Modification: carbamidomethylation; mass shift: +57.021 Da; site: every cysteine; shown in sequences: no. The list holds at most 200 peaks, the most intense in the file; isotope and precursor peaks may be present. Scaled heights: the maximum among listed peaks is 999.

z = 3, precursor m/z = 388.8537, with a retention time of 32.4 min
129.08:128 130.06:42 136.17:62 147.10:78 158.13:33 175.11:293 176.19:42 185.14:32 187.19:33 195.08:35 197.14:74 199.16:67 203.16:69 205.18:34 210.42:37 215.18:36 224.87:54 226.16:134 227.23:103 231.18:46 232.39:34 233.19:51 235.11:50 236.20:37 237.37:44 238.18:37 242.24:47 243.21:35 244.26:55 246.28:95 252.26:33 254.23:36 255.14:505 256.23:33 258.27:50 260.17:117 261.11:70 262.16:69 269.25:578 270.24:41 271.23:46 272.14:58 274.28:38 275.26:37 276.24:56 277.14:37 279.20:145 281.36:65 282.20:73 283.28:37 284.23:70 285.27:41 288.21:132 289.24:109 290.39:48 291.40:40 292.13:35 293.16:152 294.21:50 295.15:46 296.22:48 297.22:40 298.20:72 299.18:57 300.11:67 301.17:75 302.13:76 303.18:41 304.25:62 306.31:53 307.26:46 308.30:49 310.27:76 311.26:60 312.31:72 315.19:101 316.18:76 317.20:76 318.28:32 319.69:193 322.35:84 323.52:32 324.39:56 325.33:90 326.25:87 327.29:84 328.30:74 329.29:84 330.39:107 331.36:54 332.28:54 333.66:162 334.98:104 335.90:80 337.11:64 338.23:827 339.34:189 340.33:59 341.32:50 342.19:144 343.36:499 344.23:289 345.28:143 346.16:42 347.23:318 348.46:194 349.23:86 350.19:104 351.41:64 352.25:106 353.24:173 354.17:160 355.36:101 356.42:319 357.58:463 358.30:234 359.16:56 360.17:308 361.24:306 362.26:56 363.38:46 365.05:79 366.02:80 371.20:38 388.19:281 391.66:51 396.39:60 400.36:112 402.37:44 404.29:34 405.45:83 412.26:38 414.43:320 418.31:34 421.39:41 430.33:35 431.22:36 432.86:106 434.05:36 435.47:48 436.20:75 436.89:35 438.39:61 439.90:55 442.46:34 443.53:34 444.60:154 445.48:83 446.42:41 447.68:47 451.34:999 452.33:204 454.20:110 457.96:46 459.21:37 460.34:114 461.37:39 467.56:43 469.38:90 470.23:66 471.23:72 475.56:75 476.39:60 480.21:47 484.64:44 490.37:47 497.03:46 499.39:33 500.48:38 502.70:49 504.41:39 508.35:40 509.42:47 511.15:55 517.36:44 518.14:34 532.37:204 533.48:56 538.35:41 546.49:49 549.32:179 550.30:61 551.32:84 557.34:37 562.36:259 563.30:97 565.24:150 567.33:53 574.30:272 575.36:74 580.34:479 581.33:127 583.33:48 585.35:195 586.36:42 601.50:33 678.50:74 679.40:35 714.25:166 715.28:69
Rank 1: GSHTAMELYR
ID confidence: very high, 99%
Runners-up: none
Modifications: none
Explained intensity: 25%
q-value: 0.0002
Protein match: ATP-dependent 6-phosphofructokinase (pfk, Q4E657)
Position in protein: 144-153
Taxon: Trypanosoma cruzi
Precursor neutral mass: 1163.539 Da
Order not shown by the fragments: G1-H3, T4-A5
Marked peaks:
- y1, 175.11
- b3, 282.20
- b6++, 293.16
- y2, 338.23
- y5++, 356.42
- b7++, 357.58
- b8++, 414.43
- y3, 451.34
- y3 M+1, 452.33
- b5, 454.20
- y4-H2O, 562.36
- y4, 580.34
- y4 M+1, 581.33
- b6, 585.35
- b6 M+1, 586.36
- b7, 714.25
- b7 M+1, 715.28

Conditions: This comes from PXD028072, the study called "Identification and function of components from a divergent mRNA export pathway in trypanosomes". Organism(s): Trypanosoma cruzi Dm28c. Cleavage enzyme: trypsin. The instrument in this experiment was LTQ Orbitrap XL ETD. Fragment m/z values are accurate only to about 0.5.